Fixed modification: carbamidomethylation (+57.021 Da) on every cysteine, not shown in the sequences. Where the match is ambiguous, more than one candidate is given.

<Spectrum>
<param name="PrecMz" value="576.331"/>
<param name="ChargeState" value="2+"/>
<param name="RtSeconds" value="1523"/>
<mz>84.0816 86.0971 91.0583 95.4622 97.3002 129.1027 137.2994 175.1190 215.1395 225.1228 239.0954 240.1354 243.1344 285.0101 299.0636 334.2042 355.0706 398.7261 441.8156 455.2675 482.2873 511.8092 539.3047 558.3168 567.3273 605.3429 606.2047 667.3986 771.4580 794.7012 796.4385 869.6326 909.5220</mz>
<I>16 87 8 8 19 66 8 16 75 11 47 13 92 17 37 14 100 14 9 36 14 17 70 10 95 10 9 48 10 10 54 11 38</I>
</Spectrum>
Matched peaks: 567.3273 [precursor-H2O^2] | 243.1344 [b2] | 86.0971 [L/I immonium] | 215.1395 [a2] | 539.3047 [y5] | 796.4385 [y7] | 667.3986 [y6] | 909.5220 [y8] | 455.2675 [y8^2] | 511.8092 [y9^2] | 175.1190 [y1] | 84.0816 [K-NH3 immonium] | 398.7261 [y7^2] | 334.2042 [y6^2] | 482.2873 [y4] | 225.1228 [b2-H2O]
Candidate: ELIEKGHGIR
Reliability: secure, 99%
Runners-up: none found
Theoretical neutral mass: 1150.6459 Da | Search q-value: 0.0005

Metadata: Cleaved with trypsin. Mass spectrometer: Q Exactive.